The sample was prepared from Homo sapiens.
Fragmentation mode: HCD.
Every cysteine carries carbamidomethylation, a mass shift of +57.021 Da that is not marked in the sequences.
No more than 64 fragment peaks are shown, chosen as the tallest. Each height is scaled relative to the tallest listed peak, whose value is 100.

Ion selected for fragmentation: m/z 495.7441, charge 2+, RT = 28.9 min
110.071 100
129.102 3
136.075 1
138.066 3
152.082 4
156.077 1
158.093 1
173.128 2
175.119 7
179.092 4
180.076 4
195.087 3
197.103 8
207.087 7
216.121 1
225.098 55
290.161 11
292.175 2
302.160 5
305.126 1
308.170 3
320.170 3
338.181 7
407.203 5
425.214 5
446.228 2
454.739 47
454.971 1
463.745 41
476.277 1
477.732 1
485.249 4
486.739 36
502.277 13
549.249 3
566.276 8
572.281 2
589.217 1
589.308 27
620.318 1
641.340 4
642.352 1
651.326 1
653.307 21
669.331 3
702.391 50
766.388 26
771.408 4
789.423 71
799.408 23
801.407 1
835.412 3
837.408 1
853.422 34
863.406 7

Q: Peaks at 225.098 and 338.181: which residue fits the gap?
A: Measured gap 113.083 versus residue mass 113.084: a match to leucine or isoleucine (L/I).

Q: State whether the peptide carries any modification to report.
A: Yes. Modification entry: oxidation on M7.

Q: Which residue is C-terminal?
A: That is arginine (R).

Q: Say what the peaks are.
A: y1 175.119, y4 566.276, y5 653.307, y6 766.388, y7 853.422, b2 225.098, b3 338.181, b4 425.214, b6 669.331, y1-NH3 158.093, y2-NH3 305.126, y4-CH4SO 502.277, y4-NH3 549.249, y5-CH4SO 589.308, y6-CH4SO 702.391, y7-CH4SO 789.423, y7-H2O 835.412, b2-H2O 207.087, b3-H2O 320.170, b4-H2O 407.203, b6-H2O 651.326, a2 197.103, a6 641.340, parent-CH4SO 2+ 463.745, parent-H2O 2+ 486.739, H immonium 110.071

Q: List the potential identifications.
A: HSISPFM[Oxidation]R
Probability: 0.99

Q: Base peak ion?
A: m/z 110.071 is identified as H immonium, representing the immonium ion of histidine.

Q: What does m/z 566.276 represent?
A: The identity of the m/z 566.276 peak is y4: the last 4 residues (PFMR), charge 1+.

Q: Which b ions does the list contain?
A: b2, b3, b4 and b6.